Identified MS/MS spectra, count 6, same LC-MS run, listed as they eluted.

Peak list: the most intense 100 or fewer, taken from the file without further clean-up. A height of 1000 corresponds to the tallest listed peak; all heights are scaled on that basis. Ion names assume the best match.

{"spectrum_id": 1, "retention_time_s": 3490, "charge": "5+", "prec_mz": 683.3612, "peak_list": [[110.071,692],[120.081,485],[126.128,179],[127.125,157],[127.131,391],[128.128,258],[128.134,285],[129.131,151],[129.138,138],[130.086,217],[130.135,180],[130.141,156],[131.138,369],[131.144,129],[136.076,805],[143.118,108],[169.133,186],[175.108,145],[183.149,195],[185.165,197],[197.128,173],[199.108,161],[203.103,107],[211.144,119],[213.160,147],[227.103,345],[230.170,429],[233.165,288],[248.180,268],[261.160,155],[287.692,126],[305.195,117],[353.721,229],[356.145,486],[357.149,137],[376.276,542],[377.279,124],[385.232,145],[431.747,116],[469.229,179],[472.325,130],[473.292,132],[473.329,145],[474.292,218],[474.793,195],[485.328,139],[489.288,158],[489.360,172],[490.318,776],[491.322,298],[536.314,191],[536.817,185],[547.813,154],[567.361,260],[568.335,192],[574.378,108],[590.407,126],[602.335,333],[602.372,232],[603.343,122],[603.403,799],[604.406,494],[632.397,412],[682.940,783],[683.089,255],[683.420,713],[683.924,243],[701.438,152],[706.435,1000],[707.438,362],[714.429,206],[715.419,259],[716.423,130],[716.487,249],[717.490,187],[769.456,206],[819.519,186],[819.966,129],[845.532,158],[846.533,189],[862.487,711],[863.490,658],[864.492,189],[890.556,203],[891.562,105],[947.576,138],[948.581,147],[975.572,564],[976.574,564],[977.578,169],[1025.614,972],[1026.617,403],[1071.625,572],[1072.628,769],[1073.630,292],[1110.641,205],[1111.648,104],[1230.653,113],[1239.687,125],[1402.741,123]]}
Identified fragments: [(472.325, "y4"), (305.195, "y5++"), (706.435, "y6"), (353.721, "y6++"), (819.519, "y7"), (890.556, "y8"), (1110.641, "y10"), (1239.687, "y11"), (1402.741, "y12"), (489.288, "b3"), (602.372, "b4"), (701.438, "b5"), (574.378, "a4"), (110.071, "imm. H"), (136.076, "imm. Y"), (230.170, "intact tag"), (126.128, "reporter ion"), (127.125, "reporter ion"), (127.131, "reporter ion"), (128.128, "reporter ion"), (128.134, "reporter ion"), (129.131, "reporter ion"), (129.138, "reporter ion"), (130.135, "reporter ion"), (130.141, "reporter ion"), (131.138, "reporter ion"), (131.144, "reporter ion"), (707.438, "y6 M+1"), (891.562, "y8 M+1"), (1111.648, "y10 M+1")]
Candidate peptides:
* [+229.1629]-TTGIVMDSGDGVTHTVPIYEGYALPHAILR (confidence 0.90)
PTMs: a TMT 6/10/11-plex tag on the N-terminus

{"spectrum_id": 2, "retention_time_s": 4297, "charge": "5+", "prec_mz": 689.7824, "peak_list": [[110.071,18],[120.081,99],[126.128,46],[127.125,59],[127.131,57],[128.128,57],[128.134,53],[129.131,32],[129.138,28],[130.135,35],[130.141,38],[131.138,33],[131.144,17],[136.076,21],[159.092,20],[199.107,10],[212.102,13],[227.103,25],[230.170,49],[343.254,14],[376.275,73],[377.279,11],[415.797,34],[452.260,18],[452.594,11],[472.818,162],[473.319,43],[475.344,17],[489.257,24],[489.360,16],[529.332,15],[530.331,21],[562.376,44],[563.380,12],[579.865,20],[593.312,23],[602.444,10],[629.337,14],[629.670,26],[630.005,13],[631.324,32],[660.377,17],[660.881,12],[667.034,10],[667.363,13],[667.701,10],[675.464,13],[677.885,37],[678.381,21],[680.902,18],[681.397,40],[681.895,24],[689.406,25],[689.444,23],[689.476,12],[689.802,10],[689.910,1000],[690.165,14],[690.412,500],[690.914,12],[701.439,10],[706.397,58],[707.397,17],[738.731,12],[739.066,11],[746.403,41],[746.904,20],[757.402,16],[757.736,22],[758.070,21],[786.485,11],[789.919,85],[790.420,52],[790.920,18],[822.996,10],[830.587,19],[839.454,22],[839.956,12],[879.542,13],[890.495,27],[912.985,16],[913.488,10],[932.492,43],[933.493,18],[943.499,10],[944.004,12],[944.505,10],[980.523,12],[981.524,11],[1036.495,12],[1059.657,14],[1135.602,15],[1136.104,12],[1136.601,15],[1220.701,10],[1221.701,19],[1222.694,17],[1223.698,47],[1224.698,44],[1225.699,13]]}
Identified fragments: [(376.275, "y1"), (489.360, "y2"), (602.444, "y3"), (822.996, "y10++"), (879.542, "y11++"), (631.324, "b4"), (120.081, "imm. F"), (230.170, "intact tag"), (126.128, "reporter ion"), (127.125, "reporter ion"), (127.131, "reporter ion"), (128.128, "reporter ion"), (128.134, "reporter ion"), (129.131, "reporter ion"), (129.138, "reporter ion"), (130.135, "reporter ion"), (130.141, "reporter ion"), (131.138, "reporter ion"), (131.144, "reporter ion"), (377.279, "y1 M+1")]
Candidate peptides:
* [+229.1629]-DATNVGDEGGFAPNILENK[+229.1629]EALELLK[+229.1629] (confidence 0.90)
PTMs: a TMT 6/10/11-plex tag on the N-terminus, a TMT 6/10/11-plex tag on K19 and a TMT 6/10/11-plex tag on K26

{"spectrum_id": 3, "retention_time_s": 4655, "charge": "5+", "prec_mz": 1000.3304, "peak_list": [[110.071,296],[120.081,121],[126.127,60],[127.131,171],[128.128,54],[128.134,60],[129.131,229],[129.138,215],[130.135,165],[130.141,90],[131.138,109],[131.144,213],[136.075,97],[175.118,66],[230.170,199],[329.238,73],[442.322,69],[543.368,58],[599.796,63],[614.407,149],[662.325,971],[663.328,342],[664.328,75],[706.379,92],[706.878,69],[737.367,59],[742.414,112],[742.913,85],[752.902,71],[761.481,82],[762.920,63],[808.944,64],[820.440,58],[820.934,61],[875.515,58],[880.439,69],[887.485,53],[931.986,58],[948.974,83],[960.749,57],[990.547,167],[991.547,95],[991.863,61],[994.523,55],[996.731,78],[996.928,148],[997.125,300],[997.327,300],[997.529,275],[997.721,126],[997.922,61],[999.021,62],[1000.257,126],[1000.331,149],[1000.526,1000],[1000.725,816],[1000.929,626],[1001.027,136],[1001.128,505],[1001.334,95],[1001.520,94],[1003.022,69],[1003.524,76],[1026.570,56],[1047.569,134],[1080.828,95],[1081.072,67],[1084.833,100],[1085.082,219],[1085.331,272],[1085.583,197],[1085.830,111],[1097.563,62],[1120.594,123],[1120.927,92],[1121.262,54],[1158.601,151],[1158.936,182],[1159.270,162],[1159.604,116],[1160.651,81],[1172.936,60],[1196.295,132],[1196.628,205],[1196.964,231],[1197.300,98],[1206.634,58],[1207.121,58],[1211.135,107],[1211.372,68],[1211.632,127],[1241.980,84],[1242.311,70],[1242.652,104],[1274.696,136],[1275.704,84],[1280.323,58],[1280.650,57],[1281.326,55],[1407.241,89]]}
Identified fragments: [(175.118, "y1"), (662.325, "y5"), (742.414, "y10++"), (1158.601, "y26+++"), (1196.295, "y27+++"), (1241.980, "y28+++"), (329.238, "b1"), (442.322, "b2"), (543.368, "b3"), (614.407, "b4"), (761.481, "b5"), (875.515, "b6"), (990.547, "b7"), (1047.569, "b8"), (1160.651, "b9"), (1274.696, "b10"), (706.379, "b11++"), (762.920, "b12++"), (820.440, "b13++"), (887.485, "b21+++"), (996.731, "parent-H2O^5"), (996.928, "parent-NH3^5"), (1000.331, "parent^5"), (110.071, "imm. H"), (120.081, "imm. F"), (230.170, "intact tag"), (126.127, "reporter ion"), (127.131, "reporter ion"), (128.128, "reporter ion"), (128.134, "reporter ion"), (129.131, "reporter ion"), (129.138, "reporter ion"), (130.135, "reporter ion"), (130.141, "reporter ion"), (131.138, "reporter ion"), (131.144, "reporter ion"), (663.328, "y5 M+1"), (664.328, "y5 M+2"), (706.878, "b11++ M+1"), (742.913, "y10++ M+1"), (991.547, "b7 M+1"), (997.125, "parent-NH3^5 M+1"), (997.327, "parent-NH3^5 M+2"), (997.529, "parent-NH3^5 M+3"), (1158.936, "y26+++ M+1"), (1159.270, "y26+++ M+2"), (1159.604, "y26+++ M+3"), (1196.628, "y27+++ M+1"), (1196.964, "y27+++ M+2"), (1197.300, "y27+++ M+3"), (1242.311, "y28+++ M+1"), (1242.652, "y28+++ M+2"), (1275.704, "b10 M+1")]
Candidate peptides:
* [+229.1629]-VITAFNDGLNHLDSLK[+229.1629]GTFASLSELHC[+57.0215]DK[+229.1629]LHVDPENFR (confidence 0.99)
PTMs: a TMT 6/10/11-plex tag on the N-terminus, a TMT 6/10/11-plex tag on K16, carbamidomethylation on C27 and a TMT 6/10/11-plex tag on K29

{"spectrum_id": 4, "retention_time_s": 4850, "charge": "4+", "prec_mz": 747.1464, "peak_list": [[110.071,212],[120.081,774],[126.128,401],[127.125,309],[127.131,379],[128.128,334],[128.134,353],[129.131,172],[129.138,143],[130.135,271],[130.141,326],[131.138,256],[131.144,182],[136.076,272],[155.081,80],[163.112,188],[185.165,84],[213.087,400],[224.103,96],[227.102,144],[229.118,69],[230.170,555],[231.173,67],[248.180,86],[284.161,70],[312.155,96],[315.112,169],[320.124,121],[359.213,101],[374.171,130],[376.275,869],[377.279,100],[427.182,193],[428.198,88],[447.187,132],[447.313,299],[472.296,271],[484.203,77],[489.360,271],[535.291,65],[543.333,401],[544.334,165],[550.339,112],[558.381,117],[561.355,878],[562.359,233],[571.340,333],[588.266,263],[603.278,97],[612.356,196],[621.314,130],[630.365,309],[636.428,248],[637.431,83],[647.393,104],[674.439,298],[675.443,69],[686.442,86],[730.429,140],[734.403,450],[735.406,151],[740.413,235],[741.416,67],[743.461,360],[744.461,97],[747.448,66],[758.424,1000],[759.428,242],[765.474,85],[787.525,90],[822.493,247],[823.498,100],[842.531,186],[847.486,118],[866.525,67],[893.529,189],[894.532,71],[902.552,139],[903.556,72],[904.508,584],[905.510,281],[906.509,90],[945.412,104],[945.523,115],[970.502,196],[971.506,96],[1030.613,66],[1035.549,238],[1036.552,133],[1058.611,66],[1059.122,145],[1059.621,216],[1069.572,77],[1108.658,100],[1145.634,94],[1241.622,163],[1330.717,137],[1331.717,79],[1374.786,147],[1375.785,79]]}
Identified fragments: [(376.275, "y1"), (489.360, "y2"), (636.428, "y3"), (765.474, "y4"), (822.493, "y5"), (893.529, "y6"), (571.340, "b4"), (734.403, "b5"), (847.486, "b6"), (904.508, "b7"), (1035.549, "b8"), (315.112, "internal PGC[+57.0215]"), (428.198, "internal PGC[+57.0215]L"), (447.187, "internal PAYD"), (120.081, "imm. F"), (136.076, "imm. Y"), (230.170, "intact tag"), (126.128, "reporter ion"), (127.125, "reporter ion"), (127.131, "reporter ion"), (128.128, "reporter ion"), (128.134, "reporter ion"), (129.131, "reporter ion"), (129.138, "reporter ion"), (130.135, "reporter ion"), (130.141, "reporter ion"), (131.138, "reporter ion"), (131.144, "reporter ion"), (231.173, "intact tag M+1"), (377.279, "y1 M+1"), (637.431, "y3 M+1"), (735.406, "b5 M+1"), (823.498, "y5 M+1"), (894.532, "y6 M+1"), (905.510, "b7 M+1"), (906.509, "b7 M+2"), (1036.552, "b8 M+1")]
Candidate peptides:
* [+229.1629]-GQGVYLGMPGC[+57.0215]LPAYDALAGEFIK[+229.1629] (confidence 0.99)
PTMs: a TMT 6/10/11-plex tag on the N-terminus, carbamidomethylation on C11 and a TMT 6/10/11-plex tag on K24

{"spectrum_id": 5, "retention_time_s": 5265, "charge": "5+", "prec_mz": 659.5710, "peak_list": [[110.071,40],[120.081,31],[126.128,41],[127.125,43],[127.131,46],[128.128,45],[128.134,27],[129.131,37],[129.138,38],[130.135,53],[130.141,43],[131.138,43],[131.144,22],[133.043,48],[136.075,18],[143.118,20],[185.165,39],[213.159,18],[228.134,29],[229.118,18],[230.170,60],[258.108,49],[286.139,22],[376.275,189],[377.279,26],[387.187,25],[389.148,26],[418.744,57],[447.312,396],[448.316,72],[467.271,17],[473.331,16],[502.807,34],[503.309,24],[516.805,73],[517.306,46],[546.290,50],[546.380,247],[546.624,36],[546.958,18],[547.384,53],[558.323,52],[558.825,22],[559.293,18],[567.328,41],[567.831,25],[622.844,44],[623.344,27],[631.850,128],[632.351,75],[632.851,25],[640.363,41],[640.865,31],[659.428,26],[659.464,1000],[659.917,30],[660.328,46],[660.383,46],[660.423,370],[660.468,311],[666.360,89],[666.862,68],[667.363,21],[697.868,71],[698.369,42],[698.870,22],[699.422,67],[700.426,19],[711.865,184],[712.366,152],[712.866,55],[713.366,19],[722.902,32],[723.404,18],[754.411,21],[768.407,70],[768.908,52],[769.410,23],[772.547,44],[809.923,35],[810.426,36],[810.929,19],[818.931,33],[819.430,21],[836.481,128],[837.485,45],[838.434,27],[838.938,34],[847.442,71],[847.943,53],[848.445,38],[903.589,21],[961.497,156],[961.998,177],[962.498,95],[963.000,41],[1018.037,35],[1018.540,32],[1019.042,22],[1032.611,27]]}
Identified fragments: [(376.275, "y1"), (447.312, "y2"), (546.380, "y3"), (772.547, "y5"), (903.589, "y6"), (699.422, "b4"), (836.481, "b5"), (418.744, "b5++"), (467.271, "b6++"), (1032.611, "b7"), (516.805, "b7++"), (567.328, "b8++"), (631.850, "b9++"), (711.865, "b10++"), (768.407, "b11++"), (818.931, "b12++"), (847.442, "b13++"), (961.497, "b15++"), (1018.037, "b16++"), (558.323, "b8-H2O++"), (622.844, "b9-H2O++"), (809.923, "b12-H2O++"), (838.434, "b13-H2O++"), (185.165, "internal LV-CO"), (213.159, "internal LV"), (228.134, "internal QV"), (229.118, "internal VE"), (258.108, "internal QE"), (286.139, "internal GLD"), (387.187, "internal TGLD"), (389.148, "internal QEM"), (110.071, "imm. H"), (133.043, "imm. C(cam)"), (230.170, "intact tag"), (126.128, "reporter ion"), (127.125, "reporter ion"), (127.131, "reporter ion"), (128.128, "reporter ion"), (128.134, "reporter ion"), (129.131, "reporter ion"), (129.138, "reporter ion"), (130.135, "reporter ion"), (130.141, "reporter ion"), (131.138, "reporter ion"), (131.144, "reporter ion"), (377.279, "y1 M+1"), (448.316, "y2 M+1"), (517.306, "b7++ M+1"), (547.384, "y3 M+1"), (558.825, "b8-H2O++ M+1"), (567.831, "b8++ M+1"), (623.344, "b9-H2O++ M+1"), (632.351, "b9++ M+1"), (632.851, "b9++ M+2"), (700.426, "b4 M+1"), (712.366, "b10++ M+1"), (712.866, "b10++ M+2"), (713.366, "b10++ M+3"), (768.908, "b11++ M+1"), (769.410, "b11++ M+2"), (810.426, "b12-H2O++ M+1"), (810.929, "b12-H2O++ M+2"), (819.430, "b12++ M+1"), (837.485, "b5 M+1"), (838.938, "b13-H2O++ M+1"), (847.943, "b13++ M+1"), (848.445, "b13++ M+2"), (961.998, "b15++ M+1"), (962.498, "b15++ M+2"), (963.000, "b15++ M+3"), (1018.540, "b16++ M+1"), (1019.042, "b16++ M+2")]
Candidate peptides:
* [+229.1629]-LQVEHPVTEC[+57.0215]ITGLDLVQEMILVAK[+229.1629] (confidence 0.99)
PTMs: a TMT 6/10/11-plex tag on the N-terminus, carbamidomethylation on C10 and a TMT 6/10/11-plex tag on K25

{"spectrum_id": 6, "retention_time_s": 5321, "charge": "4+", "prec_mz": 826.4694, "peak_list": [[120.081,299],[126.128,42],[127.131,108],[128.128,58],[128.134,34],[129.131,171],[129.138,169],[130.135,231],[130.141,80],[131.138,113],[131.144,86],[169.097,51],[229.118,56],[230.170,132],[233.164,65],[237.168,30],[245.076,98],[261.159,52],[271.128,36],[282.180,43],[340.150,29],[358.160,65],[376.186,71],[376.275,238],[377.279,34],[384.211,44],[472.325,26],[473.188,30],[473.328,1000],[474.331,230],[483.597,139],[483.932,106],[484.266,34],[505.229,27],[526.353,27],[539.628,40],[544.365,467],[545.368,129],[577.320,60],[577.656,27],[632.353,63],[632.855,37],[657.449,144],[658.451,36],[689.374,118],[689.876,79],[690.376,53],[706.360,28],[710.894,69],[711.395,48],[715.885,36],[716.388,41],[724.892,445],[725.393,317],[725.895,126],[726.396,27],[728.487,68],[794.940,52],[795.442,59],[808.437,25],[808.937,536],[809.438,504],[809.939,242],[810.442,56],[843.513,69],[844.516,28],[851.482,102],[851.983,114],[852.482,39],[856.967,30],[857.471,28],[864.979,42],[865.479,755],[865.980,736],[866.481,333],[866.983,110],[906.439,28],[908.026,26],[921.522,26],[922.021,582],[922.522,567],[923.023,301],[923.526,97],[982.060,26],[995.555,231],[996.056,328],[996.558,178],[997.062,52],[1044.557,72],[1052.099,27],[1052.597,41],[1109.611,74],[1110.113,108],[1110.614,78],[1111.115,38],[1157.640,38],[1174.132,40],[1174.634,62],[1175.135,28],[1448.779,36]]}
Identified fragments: [(376.275, "y1"), (473.328, "y2"), (237.168, "y2++"), (544.365, "y3"), (657.449, "y4"), (728.487, "y5"), (843.513, "y6"), (577.320, "b3"), (706.360, "b4"), (906.439, "b6"), (632.353, "b7++"), (689.374, "b8++"), (1448.779, "b9"), (724.892, "b9++"), (808.937, "b11++"), (865.479, "b12++"), (922.021, "b13++"), (995.555, "b14++"), (1052.099, "b15++"), (1109.611, "b16++"), (1174.132, "b17++"), (526.353, "y3-H2O"), (715.885, "b9-H2O++"), (856.967, "b12-NH3++"), (169.097, "internal AP"), (229.118, "internal ID"), (233.164, "internal IF-CO"), (245.076, "internal DE"), (261.159, "internal IF"), (282.180, "internal PAI"), (340.150, "internal IDE-H2O"), (358.160, "internal IDE"), (376.186, "internal FID"), (473.188, "internal DELD"), (505.229, "internal FIDE"), (120.081, "imm. F"), (230.170, "intact tag"), (126.128, "reporter ion"), (127.131, "reporter ion"), (128.128, "reporter ion"), (128.134, "reporter ion"), (129.131, "reporter ion"), (129.138, "reporter ion"), (130.135, "reporter ion"), (130.141, "reporter ion"), (131.138, "reporter ion"), (131.144, "reporter ion"), (377.279, "y1 M+1"), (474.331, "y2 M+1"), (545.368, "y3 M+1"), (632.855, "b7++ M+1"), (658.451, "y4 M+1"), (689.876, "b8++ M+1"), (690.376, "b8++ M+2"), (716.388, "b9-H2O++ M+1"), (725.393, "b9++ M+1"), (725.895, "b9++ M+2"), (726.396, "b9++ M+3"), (809.438, "b11++ M+1"), (809.939, "b11++ M+2"), (810.442, "b11++ M+3"), (844.516, "y6 M+1"), (857.471, "b12-NH3++ M+1"), (865.980, "b12++ M+1"), (866.481, "b12++ M+2"), (866.983, "b12++ M+3"), (922.522, "b13++ M+1"), (923.023, "b13++ M+2"), (923.526, "b13++ M+3"), (996.056, "b14++ M+1"), (996.558, "b14++ M+2"), (997.062, "b14++ M+3"), (1052.597, "b15++ M+1"), (1110.113, "b16++ M+1"), (1110.614, "b16++ M+2"), (1111.115, "b16++ M+3"), (1174.634, "b17++ M+1"), (1175.135, "b17++ M+2")]
Candidate peptides:
* [+229.1629]-AFEEAEK[+229.1629]NAPAIIFIDELDAIAPK[+229.1629] (confidence 0.99)
PTMs: a TMT 6/10/11-plex tag on the N-terminus, a TMT 6/10/11-plex tag on K7 and a TMT 6/10/11-plex tag on K24

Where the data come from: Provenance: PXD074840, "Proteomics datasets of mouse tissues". The sample comes from Mus musculus. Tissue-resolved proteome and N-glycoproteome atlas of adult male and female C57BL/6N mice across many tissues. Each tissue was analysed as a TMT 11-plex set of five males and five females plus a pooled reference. The protease used was trypsin. How were the spectra acquired? On Orbitrap Exploris 240, using HCD.